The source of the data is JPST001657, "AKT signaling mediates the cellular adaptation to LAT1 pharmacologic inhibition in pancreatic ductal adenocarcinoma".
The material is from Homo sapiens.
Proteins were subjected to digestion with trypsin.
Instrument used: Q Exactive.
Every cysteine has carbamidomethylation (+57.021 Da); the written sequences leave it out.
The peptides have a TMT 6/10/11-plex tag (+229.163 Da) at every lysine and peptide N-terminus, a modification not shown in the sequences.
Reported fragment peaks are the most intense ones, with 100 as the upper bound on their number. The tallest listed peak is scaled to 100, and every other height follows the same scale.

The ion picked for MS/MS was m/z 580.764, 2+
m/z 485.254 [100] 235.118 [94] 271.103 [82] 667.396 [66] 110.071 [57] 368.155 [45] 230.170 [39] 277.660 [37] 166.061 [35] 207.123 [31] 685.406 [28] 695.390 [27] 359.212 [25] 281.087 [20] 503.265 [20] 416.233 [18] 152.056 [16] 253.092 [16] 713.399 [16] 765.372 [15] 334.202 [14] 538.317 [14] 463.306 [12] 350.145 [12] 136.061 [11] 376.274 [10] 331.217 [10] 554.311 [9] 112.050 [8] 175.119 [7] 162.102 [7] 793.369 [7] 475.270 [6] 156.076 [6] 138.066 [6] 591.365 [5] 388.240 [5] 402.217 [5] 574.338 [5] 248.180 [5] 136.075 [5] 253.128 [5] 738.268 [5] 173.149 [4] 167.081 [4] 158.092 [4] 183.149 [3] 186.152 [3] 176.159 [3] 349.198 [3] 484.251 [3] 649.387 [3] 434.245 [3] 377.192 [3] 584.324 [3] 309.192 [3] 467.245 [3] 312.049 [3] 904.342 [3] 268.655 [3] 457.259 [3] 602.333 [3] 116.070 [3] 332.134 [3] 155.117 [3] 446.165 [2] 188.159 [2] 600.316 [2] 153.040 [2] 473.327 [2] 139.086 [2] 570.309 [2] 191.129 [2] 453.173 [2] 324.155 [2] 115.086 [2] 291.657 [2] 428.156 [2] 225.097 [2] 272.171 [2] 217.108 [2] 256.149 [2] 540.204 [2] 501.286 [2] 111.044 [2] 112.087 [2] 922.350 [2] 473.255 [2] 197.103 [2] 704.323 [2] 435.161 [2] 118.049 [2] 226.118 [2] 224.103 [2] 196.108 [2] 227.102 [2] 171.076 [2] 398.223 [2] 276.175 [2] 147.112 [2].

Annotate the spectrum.
110.071 is immonium H, 230.170 is intact tag, 253.092 is y2-H2O, 271.103 is y2, 331.217 is a1, 350.145 is y3-H2O, 359.212 is b1, 368.155 is y3, 388.240 is a2, 398.223 is b2-H2O, 416.233 is b2, 435.161 is internal GS[+79.9663]PI, 485.254 is b3-H3PO4, 695.390 is b5-H3PO4, 765.372 is a5, 793.369 is b5

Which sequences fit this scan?
* EGS[+79.9663]PIPHD: very high

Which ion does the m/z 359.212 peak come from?
Identity of m/z 359.212: b1 - the first residue (E), charge 1+.

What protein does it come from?
Forkhead box protein K1 (FOXK1, P85037), residues 443 to 450.